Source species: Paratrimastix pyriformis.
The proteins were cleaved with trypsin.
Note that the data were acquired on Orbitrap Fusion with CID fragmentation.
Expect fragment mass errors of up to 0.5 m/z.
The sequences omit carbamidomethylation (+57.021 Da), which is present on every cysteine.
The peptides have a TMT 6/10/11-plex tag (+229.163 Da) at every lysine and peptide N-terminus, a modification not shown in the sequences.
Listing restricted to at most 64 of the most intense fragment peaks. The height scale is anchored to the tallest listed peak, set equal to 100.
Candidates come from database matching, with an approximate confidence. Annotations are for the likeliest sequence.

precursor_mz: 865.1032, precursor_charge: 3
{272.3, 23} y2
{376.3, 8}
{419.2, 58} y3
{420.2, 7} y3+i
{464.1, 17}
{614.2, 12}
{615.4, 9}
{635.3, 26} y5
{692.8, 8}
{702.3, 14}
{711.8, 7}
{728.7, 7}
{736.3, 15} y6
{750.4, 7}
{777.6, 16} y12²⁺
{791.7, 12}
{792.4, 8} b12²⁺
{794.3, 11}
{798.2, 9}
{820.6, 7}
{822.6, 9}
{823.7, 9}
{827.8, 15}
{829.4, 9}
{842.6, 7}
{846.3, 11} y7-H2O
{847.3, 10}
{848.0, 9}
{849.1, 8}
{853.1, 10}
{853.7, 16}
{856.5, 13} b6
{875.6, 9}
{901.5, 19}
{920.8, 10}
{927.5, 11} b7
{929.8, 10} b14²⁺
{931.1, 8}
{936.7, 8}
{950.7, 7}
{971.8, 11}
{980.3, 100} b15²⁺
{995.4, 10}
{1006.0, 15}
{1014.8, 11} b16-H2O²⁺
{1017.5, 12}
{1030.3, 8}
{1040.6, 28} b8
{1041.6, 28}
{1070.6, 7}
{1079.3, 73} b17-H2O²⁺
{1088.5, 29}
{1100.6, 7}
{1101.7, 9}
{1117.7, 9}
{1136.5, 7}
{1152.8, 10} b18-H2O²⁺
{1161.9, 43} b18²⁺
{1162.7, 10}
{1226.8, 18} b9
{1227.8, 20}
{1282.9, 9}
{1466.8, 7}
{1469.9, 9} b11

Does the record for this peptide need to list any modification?
Yes, specifically oxidation on M13.

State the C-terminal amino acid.
Arginine, symbol R.

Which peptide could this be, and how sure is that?
GEAQLQAIWDQLM[Oxidation]QTSEFPR, probability 0.99

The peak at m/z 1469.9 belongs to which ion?
The peak at m/z 1469.9 is the ion b11, which here means the first 11 residues (GEAQLQAIWDQ), charge 1+.